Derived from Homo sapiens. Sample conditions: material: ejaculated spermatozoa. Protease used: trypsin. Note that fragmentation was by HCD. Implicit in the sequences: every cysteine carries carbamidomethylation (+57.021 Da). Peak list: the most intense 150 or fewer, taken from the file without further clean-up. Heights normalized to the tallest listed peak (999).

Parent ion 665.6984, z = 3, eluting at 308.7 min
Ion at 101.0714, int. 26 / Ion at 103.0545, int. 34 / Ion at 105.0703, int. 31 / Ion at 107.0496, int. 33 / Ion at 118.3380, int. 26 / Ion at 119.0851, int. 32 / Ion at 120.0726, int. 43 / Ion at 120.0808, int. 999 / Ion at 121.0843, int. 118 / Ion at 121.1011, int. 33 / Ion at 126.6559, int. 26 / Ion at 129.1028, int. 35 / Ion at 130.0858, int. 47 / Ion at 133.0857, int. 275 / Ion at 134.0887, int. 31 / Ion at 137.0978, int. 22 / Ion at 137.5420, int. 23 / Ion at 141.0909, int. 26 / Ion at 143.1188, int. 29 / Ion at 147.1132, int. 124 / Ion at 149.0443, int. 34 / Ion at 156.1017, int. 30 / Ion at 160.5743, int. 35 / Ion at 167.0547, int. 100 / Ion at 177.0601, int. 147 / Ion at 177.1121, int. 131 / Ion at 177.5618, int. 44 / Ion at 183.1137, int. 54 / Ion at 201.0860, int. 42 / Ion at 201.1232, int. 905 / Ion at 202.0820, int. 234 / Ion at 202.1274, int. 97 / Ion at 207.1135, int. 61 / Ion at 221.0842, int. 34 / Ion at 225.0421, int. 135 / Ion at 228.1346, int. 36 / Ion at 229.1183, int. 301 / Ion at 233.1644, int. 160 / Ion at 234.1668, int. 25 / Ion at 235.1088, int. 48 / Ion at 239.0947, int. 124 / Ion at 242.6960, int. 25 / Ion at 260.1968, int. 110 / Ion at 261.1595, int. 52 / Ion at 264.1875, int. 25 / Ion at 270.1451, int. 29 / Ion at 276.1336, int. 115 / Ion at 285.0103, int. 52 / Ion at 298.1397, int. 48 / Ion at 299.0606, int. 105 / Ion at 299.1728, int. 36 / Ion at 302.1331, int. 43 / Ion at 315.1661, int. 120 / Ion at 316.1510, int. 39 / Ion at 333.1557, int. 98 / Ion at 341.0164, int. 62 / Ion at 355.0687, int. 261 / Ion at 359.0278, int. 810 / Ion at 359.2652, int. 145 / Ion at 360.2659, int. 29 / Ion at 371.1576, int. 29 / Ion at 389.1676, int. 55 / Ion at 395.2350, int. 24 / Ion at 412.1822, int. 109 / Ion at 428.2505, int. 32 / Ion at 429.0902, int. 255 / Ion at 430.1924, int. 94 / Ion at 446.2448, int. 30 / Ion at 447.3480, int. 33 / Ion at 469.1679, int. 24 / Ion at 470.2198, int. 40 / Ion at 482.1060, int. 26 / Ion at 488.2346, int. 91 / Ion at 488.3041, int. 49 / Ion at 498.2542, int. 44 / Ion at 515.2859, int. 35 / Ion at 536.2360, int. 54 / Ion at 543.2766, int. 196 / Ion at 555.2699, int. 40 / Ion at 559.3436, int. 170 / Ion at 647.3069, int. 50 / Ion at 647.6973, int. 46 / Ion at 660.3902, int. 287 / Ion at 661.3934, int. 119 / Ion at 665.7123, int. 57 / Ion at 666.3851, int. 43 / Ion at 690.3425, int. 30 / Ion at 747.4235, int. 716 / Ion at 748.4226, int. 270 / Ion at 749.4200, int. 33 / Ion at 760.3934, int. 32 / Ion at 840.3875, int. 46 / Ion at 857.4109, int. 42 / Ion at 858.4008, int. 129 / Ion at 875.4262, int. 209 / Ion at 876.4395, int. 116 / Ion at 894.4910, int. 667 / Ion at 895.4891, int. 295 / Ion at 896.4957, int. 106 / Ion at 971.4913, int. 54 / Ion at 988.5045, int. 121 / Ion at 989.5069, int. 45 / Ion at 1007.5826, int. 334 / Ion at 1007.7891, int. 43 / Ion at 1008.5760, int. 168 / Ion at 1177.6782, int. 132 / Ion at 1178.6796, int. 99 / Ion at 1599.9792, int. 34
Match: DLSNIFQGLLFSTAEVLK
P(correct): 99%
Lower-ranked matches: none in contention
PTMs: none | Formula: C92H147N21O28 | Calculated monoisotopic mass: 1994.0724 Da | Explained intensity: 67% | Bonds covered: 16 of 17 | Organism: Homo sapiens | Stretches of unproven order: D1-L2
Explained peaks:
  101.07 Q immonium
  120.08 F immonium
  121.08 F immonium M+1
  129.10 y1-H2O
  130.09 y1-NH3
  147.11 y1
  201.09 int(AE)
  201.12 a2
  202.08 int(SN)
  202.13 a2 M+1
  207.11 int(FS-CO)
  228.13 int(NI)
  229.12 b2
  233.16 int(IF-CO)
  234.17 int(IF-CO) M+1
  235.11 int(FS)
  260.20 y2
  261.16 int(IF)
  276.13 int(FQ)
  298.14 b3-H2O
  299.17 int(QGL)
  302.13 int(TAE)
  315.17 int(LSN)
  316.15 b3
  333.16 int(FQG)
  359.27 y3
  360.27 y3 M+1
  389.17 int(STAE)
  412.18 b4-H2O
  428.25 int(LSNI)
  430.19 b4
  488.30 y4
  543.28 b5
  559.34 y5
  660.39 y6
  661.39 y6 M+1
  690.34 b6
  747.42 y7
  748.42 y7 M+1
  749.42 y7 M+2
  857.41 b8-H2O
  858.40 b8-NH3
  875.43 b8
  894.49 y8
  895.49 y8 M+1
  896.50 y8 M+2
  971.49 b9-NH3
  988.50 b9
  989.51 b9 M+1
  1007.58 y9
  1177.68 y11
  1178.68 y11 M+1